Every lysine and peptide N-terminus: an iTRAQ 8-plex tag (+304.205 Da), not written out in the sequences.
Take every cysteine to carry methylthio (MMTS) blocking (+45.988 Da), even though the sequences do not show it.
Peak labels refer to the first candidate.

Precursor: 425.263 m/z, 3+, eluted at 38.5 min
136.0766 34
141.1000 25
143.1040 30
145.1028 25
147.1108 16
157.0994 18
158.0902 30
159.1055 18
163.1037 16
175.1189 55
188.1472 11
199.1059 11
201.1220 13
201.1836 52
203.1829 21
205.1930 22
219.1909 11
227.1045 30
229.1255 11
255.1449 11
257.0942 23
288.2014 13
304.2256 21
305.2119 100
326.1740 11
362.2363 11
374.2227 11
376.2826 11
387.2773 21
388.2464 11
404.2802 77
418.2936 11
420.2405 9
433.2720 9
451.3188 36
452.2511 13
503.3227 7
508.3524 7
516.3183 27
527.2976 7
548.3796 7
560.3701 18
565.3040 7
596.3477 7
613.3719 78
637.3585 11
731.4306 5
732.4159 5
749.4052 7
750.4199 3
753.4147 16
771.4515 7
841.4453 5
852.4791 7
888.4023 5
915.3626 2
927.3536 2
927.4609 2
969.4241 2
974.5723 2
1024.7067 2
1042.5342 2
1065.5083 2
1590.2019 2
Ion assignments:
175.1189 y1 +R
288.2014 y2 +L
387.2773 y3 +V
516.3183 y4 +E
613.3719 y5 +P
404.2802 b1 +V
560.3701 b3 +VG
158.0902 y1-NH3
596.3477 y5-NH3
753.4147 y7-H2O
852.4791 y8-H2O
376.2826 a1
305.2119 cleaved tag
Proposed peptides:
#1 VVGTPEVLR | 0.99
PTMs: only the fixed ones
Chemical formula: C50[13C]7H100N15[15N]O16
Source protein: EH domain-containing protein 2 (EHD2, Q9NZN4)
Residues: 243-251
Species: Homo sapiens
Neutral mass: 1272.767 Da

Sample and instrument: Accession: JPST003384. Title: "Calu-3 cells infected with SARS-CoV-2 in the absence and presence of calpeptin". The origin of the sample is Homo sapiens. Recorded for this sample: strain: Calu-3; material: cells. Proteolysis: trypsin. Instrument used: TripleTOF 5600.